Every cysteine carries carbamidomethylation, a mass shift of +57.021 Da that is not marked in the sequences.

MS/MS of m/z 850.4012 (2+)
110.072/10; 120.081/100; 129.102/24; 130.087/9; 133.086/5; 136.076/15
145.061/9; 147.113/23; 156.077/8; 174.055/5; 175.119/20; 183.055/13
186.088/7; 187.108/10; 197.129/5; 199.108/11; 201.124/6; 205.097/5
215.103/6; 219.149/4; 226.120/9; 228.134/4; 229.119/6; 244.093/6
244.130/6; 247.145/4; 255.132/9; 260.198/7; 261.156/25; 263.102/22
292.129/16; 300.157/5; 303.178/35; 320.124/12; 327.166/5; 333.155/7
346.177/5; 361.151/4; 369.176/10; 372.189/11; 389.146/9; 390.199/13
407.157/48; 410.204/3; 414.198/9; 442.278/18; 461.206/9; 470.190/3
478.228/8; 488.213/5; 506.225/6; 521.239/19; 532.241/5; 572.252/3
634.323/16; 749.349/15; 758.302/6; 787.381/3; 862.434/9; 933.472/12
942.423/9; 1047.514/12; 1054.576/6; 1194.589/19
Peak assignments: 147.113 y1; 261.156 y2; 390.199 y3; 521.239 y4; 634.323 y5; 749.349 y6; 862.434 y7; 933.472 y8; 1047.514 y9; 1194.589 y10; 145.061 b2; 292.129 b3; 407.157 b4; 506.225 b5; 129.102 y1-H2O; 130.087 y1-NH3; 244.130 y2-NH3; 372.189 y3-H2O; 389.146 b4-H2O; 488.213 b5-H2O; 478.228 a5; 186.088 int(NA); 187.108 int(DV-CO); 201.124 int(LD-CO); 205.097 int(GF); 215.103 int(DV); 219.149 int(VF-CO); 229.119 int(LD); 244.093 int(EN); 247.145 int(VF); 263.102 int(FD); 300.157 int(ALD); 320.124 int(GFD); 333.155 int(FNA); 414.198 int(NALD); 120.081 immonium F
Top hit: SGFDVFNALDLMENK 0.99
Modified residues: none
Theoretical neutral mass: 1698.7923 Da
Cleavages seen: 13 of 14
Source protein: Glycylpeptide N-tetradecanoyltransferase (LOC118279516, A0A2H1WVX7)
Species: Spodoptera frugiperda
Observed mass: 1698.788 Da
Cleavage: one end was not made by the enzyme
Order not shown by the fragments: S1-G2

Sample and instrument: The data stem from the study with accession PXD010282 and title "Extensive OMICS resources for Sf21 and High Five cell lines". The study's record names Spodoptera frugiperda and Trichoplusia ni. The digestion used trypsin. The peak lists were processed by MaxQuant, which moves fragments of known charge to their 1+ m/z.